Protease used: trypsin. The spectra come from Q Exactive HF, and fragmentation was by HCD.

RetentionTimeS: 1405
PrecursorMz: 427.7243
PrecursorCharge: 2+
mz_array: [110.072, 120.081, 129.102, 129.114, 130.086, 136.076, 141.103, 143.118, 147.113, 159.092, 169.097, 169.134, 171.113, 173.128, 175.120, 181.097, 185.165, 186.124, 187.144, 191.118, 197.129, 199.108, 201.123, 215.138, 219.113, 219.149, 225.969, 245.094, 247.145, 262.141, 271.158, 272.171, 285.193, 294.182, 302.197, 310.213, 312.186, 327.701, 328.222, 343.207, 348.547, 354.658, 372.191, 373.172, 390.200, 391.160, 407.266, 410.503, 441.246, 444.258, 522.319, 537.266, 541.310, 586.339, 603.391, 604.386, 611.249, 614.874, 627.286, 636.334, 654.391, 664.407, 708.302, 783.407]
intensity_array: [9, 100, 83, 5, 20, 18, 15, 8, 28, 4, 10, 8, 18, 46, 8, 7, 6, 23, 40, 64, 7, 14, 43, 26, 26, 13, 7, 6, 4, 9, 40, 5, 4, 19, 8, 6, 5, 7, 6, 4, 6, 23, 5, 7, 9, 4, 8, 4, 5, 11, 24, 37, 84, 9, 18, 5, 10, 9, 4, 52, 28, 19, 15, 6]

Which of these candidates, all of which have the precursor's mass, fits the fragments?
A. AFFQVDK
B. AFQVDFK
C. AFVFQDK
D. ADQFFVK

The answer is AFVFQDK, option C.

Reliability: 99%
Annotated peaks:
120.08 imm F
129.10 y(1)-H2O
130.09 y(1)-NH3
147.11 y(1)
191.12 a(2)
219.11 b(2)
262.14 y(2)
372.19 y(3)-H2O
373.17 y(3)-NH3
390.20 y(3)
391.16 FQD internal
537.27 y(4)
636.33 y(5)
783.41 y(6)